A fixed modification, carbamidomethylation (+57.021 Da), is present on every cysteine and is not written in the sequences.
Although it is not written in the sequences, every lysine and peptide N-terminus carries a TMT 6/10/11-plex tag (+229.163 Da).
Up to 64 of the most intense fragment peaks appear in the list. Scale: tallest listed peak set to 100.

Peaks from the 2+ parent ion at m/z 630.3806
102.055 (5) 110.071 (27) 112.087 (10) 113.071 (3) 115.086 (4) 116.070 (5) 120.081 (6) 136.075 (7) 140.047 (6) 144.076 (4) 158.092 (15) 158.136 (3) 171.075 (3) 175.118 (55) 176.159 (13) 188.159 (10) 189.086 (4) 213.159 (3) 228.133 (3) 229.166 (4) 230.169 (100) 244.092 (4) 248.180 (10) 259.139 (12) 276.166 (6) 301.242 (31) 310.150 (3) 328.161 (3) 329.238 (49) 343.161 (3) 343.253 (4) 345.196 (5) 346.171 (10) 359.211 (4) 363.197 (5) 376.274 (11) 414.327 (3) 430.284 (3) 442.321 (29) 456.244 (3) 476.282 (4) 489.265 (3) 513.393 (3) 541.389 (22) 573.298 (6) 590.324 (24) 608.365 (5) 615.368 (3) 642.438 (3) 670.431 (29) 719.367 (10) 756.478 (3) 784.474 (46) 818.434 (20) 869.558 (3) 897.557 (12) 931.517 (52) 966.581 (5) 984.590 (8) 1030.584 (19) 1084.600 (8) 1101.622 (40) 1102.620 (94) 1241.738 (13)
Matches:
- VIVENLSTR [0.99]
Precursor mass error: +1.5 ppm; Cleavages seen: 8 of 8; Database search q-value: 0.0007; Protein's organism: Nematostella vectensis
Peak assignments:
102.055 (5)(Imm-E) 110.071 (27)(?) 112.087 (10)(Imm-R-NH3) 113.071 (3)(?) 115.086 (4)(?) 116.070 (5)(?) 120.081 (6)(?) 136.075 (7)(?) 140.047 (6)(?) 144.076 (4)(?) 158.092 (15)(y1-NH3) 158.136 (3)(?) 171.075 (3)(internal ST-H2O) 175.118 (55)(y1) 176.159 (13)(?) 188.159 (10)(?) 189.086 (4)(internal ST) 213.159 (3)(internal IV) 228.133 (3)(internal NL) 229.166 (4)(?) 230.169 (100)(whole tag) 244.092 (4)(internal EN) 248.180 (10)(?) 259.139 (12)(y2-NH3) 276.166 (6)(y2) 301.242 (31)(a1) 310.150 (3)(?) 328.161 (3)(?) 329.238 (49)(b1) 343.161 (3)(internal VEN) 343.253 (4)(?) 345.196 (5)(?) 346.171 (10)(y3-NH3) 359.211 (4)(?) 363.197 (5)(y3) 376.274 (11)(?) 414.327 (3)(a2) 430.284 (3)(?) 442.321 (29)(b2) 456.244 (3)(internal IVEN) 476.282 (4)(y4) 489.265 (3)(?) 513.393 (3)(a3) 541.389 (22)(b3) 573.298 (6)(y5-NH3) 590.324 (24)(y5) 608.365 (5)(?) 615.368 (3)(?) 642.438 (3)(a4) 670.431 (29)(b4) 719.367 (10)(y6) 756.478 (3)(a5) 784.474 (46)(b5) 818.434 (20)(y7) 869.558 (3)(a6) 897.557 (12)(b6) 931.517 (52)(y8) 966.581 (5)(b7-H2O) 984.590 (8)(b7) 1030.584 (19)(?) 1084.600 (8)(?) 1101.622 (40)(?) 1102.620 (94)(?) 1241.738 (13)(?)

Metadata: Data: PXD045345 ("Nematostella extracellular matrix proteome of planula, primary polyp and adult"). The sample was prepared from Nematostella vectensis. Experimental condition: material: decellularized mesoglea (extracellular matrix). The protease used was trypsin. Analysis was carried out on Q Exactive.